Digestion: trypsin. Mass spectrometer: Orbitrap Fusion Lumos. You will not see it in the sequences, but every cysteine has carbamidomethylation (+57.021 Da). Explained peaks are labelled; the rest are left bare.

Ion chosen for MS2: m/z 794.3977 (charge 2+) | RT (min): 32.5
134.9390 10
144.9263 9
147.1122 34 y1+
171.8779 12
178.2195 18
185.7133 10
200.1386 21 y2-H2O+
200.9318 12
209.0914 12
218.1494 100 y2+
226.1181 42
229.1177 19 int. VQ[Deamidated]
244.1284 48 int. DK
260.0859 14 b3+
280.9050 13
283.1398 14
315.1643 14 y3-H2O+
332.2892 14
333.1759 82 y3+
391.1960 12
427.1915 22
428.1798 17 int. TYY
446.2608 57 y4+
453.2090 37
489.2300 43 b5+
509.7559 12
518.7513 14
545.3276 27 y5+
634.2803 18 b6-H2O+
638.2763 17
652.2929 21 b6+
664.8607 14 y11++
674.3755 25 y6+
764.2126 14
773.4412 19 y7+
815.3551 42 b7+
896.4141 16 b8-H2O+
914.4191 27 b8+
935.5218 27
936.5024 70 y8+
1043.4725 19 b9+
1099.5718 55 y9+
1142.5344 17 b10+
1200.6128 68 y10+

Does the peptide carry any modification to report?
Yes, it has deamidation on Q9.

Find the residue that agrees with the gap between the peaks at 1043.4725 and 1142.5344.
Observed 99.0619, residue mass 99.0684, matched to valine (V).

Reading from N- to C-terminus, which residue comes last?
Lysine, K.

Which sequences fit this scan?
SGDKTYYVQ[Deamidated]VIDAK (prob. 99%)

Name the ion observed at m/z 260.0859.
That peak, m/z 260.0859, is b3+: the first 3 residues (SGD), charge 1+.

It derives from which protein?
Chromosome partitioning protein ParA (Fjoh_4571, A5FB50), residues 213 to 226.

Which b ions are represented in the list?
b3, b5, b6, b7, b8, b9 and b10.